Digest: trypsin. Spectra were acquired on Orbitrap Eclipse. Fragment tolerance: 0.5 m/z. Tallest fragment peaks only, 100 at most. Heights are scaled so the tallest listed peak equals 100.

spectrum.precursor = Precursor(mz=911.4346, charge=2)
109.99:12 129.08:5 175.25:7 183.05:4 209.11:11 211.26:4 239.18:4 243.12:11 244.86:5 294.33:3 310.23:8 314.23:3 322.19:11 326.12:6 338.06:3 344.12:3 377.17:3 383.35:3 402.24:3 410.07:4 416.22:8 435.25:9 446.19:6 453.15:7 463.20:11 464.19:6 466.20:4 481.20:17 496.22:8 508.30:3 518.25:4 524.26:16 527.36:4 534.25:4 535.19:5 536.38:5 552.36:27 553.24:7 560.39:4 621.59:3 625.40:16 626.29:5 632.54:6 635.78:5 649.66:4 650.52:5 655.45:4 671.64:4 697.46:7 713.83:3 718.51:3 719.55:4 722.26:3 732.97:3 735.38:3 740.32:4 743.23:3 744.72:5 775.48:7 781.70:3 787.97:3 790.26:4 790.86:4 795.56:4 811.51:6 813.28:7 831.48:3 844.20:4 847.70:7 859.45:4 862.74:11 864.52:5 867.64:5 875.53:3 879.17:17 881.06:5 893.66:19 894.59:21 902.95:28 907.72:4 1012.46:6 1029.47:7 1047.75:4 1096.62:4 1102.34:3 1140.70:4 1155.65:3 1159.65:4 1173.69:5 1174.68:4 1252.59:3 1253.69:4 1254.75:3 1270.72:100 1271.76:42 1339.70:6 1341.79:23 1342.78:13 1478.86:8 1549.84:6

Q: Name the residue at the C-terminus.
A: Arginine (R)

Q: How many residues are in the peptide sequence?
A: Residue count: 17.

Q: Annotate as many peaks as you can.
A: 175.25 = y1 +R, 383.35 = y3 +HA, 625.40 = y5 +EL, 811.51 = y7 +AD, 1173.69 = y11, 1270.72 = y12 +P, 1341.79 = y13 +A, 1478.86 = y14 +H, 243.12 = b2 +NQ, 481.20 = b4 +TH, 552.36 = b5 +A, 864.52 = b9, 1155.65 = y11-H2O, 1253.69 = y12-NH3, 463.20 = b4-H2O, 534.25 = b5-H2O, 718.51 = b7-H2O, 719.55 = b7-NH3, 775.48 = b8-H2O, 524.26 = a5, 109.99 = immonium H, 553.24 = b5 M+1, 626.29 = y5 M+1, 1174.68 = y11 M+1, 1254.75 = y12-NH3 M+1, 1271.76 = y12 M+1, 1342.78 = y13 M+1

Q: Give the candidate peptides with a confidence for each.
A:
  NQTHAPSGAFADELHAR	0.99